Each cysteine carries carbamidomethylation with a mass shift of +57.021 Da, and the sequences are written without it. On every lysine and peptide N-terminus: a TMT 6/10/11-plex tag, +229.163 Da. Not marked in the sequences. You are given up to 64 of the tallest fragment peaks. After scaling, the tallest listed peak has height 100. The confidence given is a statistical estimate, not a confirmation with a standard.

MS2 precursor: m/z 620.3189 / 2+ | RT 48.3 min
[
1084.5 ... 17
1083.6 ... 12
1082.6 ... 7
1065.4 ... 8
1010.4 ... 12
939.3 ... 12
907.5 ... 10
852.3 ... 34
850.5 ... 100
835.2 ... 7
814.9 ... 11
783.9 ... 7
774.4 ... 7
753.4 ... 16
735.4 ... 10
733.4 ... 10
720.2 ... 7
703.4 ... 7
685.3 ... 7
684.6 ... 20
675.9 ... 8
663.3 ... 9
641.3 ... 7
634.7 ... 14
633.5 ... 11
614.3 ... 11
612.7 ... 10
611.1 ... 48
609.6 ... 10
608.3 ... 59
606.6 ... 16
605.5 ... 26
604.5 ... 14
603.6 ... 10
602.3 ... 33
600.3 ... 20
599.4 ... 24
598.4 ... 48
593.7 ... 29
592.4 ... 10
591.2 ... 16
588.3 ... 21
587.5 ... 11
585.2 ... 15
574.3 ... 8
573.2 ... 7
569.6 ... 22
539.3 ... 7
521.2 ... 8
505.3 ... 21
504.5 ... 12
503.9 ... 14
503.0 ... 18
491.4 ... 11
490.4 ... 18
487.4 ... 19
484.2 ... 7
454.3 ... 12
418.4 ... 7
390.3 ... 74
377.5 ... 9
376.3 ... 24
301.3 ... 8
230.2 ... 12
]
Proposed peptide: AWFTDGSAR (prob. 0.99)
PTMs: only the fixed ones; Elemental formula: C53[13C]4H83N14[15N]O16; Calculated monoisotopic mass: 1238.6247 Da; Precursor mass error: -1.2 ppm; Intensity explained: 30%; Bond coverage: 6 of 8; From protein: Pro-Pol-dUTPase polyprotein (pro-pol-dUTPase, V9H0W7); Residues: 617-625; Organism: Mus musculus
Peaks accounted for: b5 850.5 | y4 390.3 | prec-H2O++ 611.1 | y5 505.3 | y6-H2O 588.3 | b2 487.4 | y7 753.4 | b6 907.5 | b4 735.4 | b1 301.3 | b8 1065.4

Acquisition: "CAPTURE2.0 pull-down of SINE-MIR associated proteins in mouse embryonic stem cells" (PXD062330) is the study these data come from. Organism: Mus musculus. Conditions of this sample: strain: embryonic stem cells; material: cells; extract: CAPTURE2.0 biotin pull-down (biotinylated dCas9 with MIR-targeting sgRNAs). The digest was prepared with trypsin. Run on Orbitrap Eclipse, fragmented with CID. Fragment m/z values are accurate only to about 0.5.